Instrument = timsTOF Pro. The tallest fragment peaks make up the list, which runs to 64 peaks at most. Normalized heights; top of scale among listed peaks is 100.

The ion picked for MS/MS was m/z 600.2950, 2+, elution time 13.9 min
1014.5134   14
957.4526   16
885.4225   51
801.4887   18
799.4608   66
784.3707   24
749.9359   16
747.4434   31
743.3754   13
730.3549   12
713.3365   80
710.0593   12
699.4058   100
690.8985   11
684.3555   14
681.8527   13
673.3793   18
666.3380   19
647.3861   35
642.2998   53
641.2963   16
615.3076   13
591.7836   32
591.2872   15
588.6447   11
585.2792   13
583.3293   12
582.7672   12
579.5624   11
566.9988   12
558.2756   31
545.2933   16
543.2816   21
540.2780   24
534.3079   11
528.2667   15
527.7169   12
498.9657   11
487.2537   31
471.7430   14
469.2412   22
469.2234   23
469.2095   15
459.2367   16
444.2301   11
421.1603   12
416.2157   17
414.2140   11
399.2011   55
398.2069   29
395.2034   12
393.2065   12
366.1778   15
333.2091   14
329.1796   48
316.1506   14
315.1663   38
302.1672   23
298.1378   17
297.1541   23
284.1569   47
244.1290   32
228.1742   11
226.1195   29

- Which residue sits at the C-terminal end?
  Histidine [H].

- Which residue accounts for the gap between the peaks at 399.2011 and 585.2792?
  Delta = 186.0781; match: tryptophan (W) (residue mass 186.0793).

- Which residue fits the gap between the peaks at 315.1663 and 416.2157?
  Gap of 101.0494 observed, consistent with residue mass 101.0477 for threonine (T).

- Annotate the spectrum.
  y4+	399.2011
y5+ +W	585.2792
y6+ +G	642.2998
y7+ +A	713.3365
y8+ +A	784.3707
y9+ +T	885.4225
b2+ +DK	244.1290
b3+ +A	315.1663
b4+ +T	416.2157
b5+ +A	487.2537
b7+ +AG	615.3076
b2-H2O+	226.1195
b3-H2O+	297.1541
b3-NH3+	298.1378
b4-H2O+	398.2069
b5-H2O+	469.2412
b6-H2O+	540.2780
parent-H2O++	591.2872
parent-NH3++	591.7836

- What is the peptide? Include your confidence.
  DKATAAGWTAAH
Confidence in the match: very high

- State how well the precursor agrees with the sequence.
  Theory gives m/z 600.2938; the error is then +2.0 ppm.

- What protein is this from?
  Seed biotin-containing protein SBP65 (LOC101504303, A0A1S2XET4, Cicer arietinum), residues 360 to 371.